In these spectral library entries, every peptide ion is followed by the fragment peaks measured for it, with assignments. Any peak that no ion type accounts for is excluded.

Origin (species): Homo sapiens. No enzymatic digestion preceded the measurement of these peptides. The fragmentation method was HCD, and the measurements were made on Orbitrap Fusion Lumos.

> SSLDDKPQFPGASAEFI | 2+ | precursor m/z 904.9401
120.081(85) = imm(F)
132.102(25) = y1
175.071(15) = b2
226.119(54) = int PGA
270.145(25) = b3-H2O
279.170(70) = y2
288.120(17) = int SAE
313.151(25) = int PGAS
359.157(14) = int DDK
373.187(23) = int PQF
403.184(17) = b4
513.232(43) = int PGASAE
518.212(21) = b5
646.304(15) = b6
791.394(64) = y8
871.419(31) = b8
990.487(18) = a9
1018.484(100) = b9
1330.627(18) = b13
1530.710(24) = b15
Confidence: firm

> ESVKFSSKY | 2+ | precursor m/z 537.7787
120.081(5) = imm(F)
136.076(38) = imm(Y)
159.113(4) = int SV-CO
182.081(45) = y1
187.108(4) = int SV
189.087(14) = a2
198.124(10) = int SK-H2O
199.072(22) = b2-H2O
216.135(26) = int SK
217.082(19) = b2
228.171(11) = int VK
298.140(15) = b3-H2O
303.167(6) = int SSK
310.177(16) = y2
363.203(4) = int KFS
380.206(12) = y6^2
397.209(8) = y3
426.235(5) = b4-H2O
429.740(8) = y7^2
438.234(9) = b8-H2O^2
447.241(26) = b8^2
450.235(17) = int KFSS
473.256(17) = y8^2
484.241(22) = y4
528.772(100) = parent-H2O^2
573.305(27) = b5-H2O
591.315(12) = b5
613.299(6) = y5-H2O
631.309(42) = y5
660.337(18) = b6-H2O
678.347(8) = b6
747.369(25) = b7-H2O
759.404(45) = y6
765.372(11) = b7
858.472(20) = y7
875.463(19) = b8-H2O
893.474(18) = b8
945.505(7) = y8
Confidence: firm

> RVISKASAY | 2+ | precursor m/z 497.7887
112.087(12) = imm(R-NH3)
136.076(42) = imm(Y)
182.081(79) = y1
253.118(62) = y2
319.211(100) = b6-H2O^2
328.217(31) = b6^2
362.728(32) = b7-H2O^2
369.261(49) = b3
371.733(55) = b7^2
398.245(58) = b8-H2O^2
407.250(83) = b8^2
456.295(34) = b4
488.783(50) = parent-H2O^2
489.279(34) = parent-NH3^2
584.387(66) = b5
626.318(23) = y6
627.434(33) = a6
637.415(17) = b6-H2O
655.428(97) = b6
724.443(19) = b7-H2O
742.457(30) = b7
795.484(20) = b8-H2O
Confidence: firm

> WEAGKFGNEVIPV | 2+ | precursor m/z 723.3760
120.081(4) = imm(F)
159.092(3) = imm(W)
215.139(100) = y2
288.134(2) = a2
316.129(6) = b2
328.223(4) = y3
387.167(1) = b3
448.182(1) = int FGNE
501.719(2) = b9-NH3^2
510.233(4) = b9^2
551.255(3) = b10-NH3^2
559.770(1) = b10^2
572.283(2) = b5
701.342(2) = b6-H2O
719.351(4) = b6
776.379(2) = b7
873.388(1) = b8-NH3
890.415(1) = b8
1002.435(2) = b9-NH3
1019.459(8) = b9
1090.529(2) = a10
1100.517(1) = b10-H2O
1101.507(4) = b10-NH3
1118.528(17) = b10
1130.626(2) = y11
1203.614(5) = a11
1213.600(4) = b11-H2O
1214.587(6) = b11-NH3
1231.611(29) = b11
Confidence: firm